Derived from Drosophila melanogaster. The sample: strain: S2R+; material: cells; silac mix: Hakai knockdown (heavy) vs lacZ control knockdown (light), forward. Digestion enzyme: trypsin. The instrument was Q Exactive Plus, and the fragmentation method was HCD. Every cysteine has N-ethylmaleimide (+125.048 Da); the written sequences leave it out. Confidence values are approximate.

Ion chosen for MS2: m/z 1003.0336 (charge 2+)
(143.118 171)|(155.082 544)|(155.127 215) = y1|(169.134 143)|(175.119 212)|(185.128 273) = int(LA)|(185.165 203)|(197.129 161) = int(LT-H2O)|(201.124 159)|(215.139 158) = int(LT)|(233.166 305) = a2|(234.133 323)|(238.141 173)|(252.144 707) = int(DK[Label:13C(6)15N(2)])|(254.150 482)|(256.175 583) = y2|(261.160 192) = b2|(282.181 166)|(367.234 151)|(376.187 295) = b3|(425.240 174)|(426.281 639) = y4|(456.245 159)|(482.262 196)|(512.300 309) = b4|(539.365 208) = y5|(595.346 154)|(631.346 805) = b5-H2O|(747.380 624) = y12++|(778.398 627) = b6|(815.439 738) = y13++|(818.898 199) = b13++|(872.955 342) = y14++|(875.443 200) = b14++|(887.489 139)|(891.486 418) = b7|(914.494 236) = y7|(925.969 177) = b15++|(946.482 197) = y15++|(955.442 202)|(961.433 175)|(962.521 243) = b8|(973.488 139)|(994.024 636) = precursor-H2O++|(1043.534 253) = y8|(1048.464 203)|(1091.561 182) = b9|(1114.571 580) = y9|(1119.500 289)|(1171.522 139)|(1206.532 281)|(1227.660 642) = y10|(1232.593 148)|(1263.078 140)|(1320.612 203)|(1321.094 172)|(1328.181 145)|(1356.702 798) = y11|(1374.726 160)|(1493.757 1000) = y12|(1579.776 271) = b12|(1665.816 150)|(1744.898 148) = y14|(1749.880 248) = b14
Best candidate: LFDK[Label:13C(6)15N(2)]HELAECFLGLTK[Label:13C(6)15N(2)]
Confidence: 90%
Close rivals: -
Calculated mass: 2004.0361 Da
Bond coverage: 14 of 15
Protein: GTPase-GDP dissociation stimulator vimar (vimar, A1Z6S7)
Location: 38-53
Measured neutral mass: 2004.053 Da
Residues whose order the peaks leave open: C10-F11